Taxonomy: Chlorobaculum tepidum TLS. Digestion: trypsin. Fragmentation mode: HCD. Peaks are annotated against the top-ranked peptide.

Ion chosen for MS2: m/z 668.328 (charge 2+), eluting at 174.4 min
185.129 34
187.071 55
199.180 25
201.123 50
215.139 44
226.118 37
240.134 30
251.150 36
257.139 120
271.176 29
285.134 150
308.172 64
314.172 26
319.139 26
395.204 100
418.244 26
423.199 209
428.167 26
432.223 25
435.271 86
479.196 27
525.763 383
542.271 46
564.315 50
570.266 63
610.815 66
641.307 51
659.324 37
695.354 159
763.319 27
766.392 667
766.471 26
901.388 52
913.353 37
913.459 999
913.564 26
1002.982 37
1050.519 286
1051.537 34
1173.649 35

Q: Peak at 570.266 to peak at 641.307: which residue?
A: Observed 71.041, residue mass 71.037, matched to alanine (A).

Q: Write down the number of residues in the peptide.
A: Peptide length = 11 residues.

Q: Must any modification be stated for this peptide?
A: No, there is none to report.

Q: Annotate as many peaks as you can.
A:
435.271 → y3 +FLR
564.315 → y4 +E
695.354 → y5 +M
766.392 → y6 +A
913.459 → y7 +F
1050.519 → y8 +H
525.763 → y8^2
610.815 → y10^2 +GI
423.199 → b4
570.266 → b5 +F
641.307 → b6 +A
901.388 → b8 +ME
271.176 → y2-NH3
418.244 → y3-NH3
395.204 → a4
542.271 → a5
659.324 → prec-H2O^2
251.150 → IH internal
257.139 → HF-CO internal
285.134 → HF internal
308.172 → GIH internal
479.196 → FAME internal

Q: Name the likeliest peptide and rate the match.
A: DGIHFAMEFLR - 99%